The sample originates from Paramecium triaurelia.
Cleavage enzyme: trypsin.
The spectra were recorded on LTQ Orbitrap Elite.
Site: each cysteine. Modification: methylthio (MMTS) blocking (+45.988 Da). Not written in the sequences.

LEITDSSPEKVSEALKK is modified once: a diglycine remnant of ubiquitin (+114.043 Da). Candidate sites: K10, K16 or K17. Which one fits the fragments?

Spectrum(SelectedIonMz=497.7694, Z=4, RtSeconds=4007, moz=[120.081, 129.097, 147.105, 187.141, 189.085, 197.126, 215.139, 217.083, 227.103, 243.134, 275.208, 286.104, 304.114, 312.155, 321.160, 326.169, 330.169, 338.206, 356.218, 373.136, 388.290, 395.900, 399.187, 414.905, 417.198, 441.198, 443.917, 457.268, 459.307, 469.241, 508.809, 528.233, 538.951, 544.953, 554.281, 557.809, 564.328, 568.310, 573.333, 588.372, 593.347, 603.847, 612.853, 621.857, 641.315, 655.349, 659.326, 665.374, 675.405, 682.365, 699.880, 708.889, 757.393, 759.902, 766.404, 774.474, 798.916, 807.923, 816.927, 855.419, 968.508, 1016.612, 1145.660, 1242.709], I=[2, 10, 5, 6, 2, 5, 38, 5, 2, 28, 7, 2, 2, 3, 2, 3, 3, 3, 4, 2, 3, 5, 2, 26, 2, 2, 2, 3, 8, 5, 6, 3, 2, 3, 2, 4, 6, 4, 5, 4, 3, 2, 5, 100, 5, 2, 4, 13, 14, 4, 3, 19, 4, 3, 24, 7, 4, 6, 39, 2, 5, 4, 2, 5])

The site turns out to be K10: LEITDSSPEK(gg)VSEALKK. Compatible with y2 at 275.208, y6 at 675.405 and y7 at 774.474: K10. Not compatible: K16. K10 accounts for y2 at 275.208, y6 at 675.405 and y7 at 774.474, which K17 cannot do.

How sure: probable, 90%
Ions assigned: [(189.085, "int(TD-CO)"), (215.139, "a2"), (217.083, "int(TD)"), (227.103, "int(PE)"), (243.134, "b2"), (275.208, "y2"), (286.104, "int(TDS-H2O)"), (304.114, "int(TDS)"), (312.155, "int(ITD-H2O)"), (330.169, "int(ITD)"), (338.206, "y6++"), (356.218, "b3"), (388.290, "y3"), (414.905, "y10+++"), (417.198, "int(ITDS)"), (443.917, "y11+++"), (457.268, "b4"), (469.241, "int(PEK(gg))"), (508.809, "y8++"), (544.953, "y14+++"), (554.281, "b5-H2O"), (564.328, "y9-H2O++"), (568.310, "int(PEK(gg)V)"), (573.333, "y9++"), (588.372, "y5"), (612.853, "y10-H2O++"), (621.857, "y10++"), (641.315, "b6-H2O"), (659.326, "b6"), (665.374, "y11++"), (675.405, "y6"), (699.880, "y12-H2O++"), (708.889, "y12++"), (757.393, "y13-H2O++"), (766.404, "y13++"), (774.474, "y7"), (807.923, "y14-H2O++"), (816.927, "y14++"), (1016.612, "y8"), (1145.660, "y9"), (1242.709, "y10")]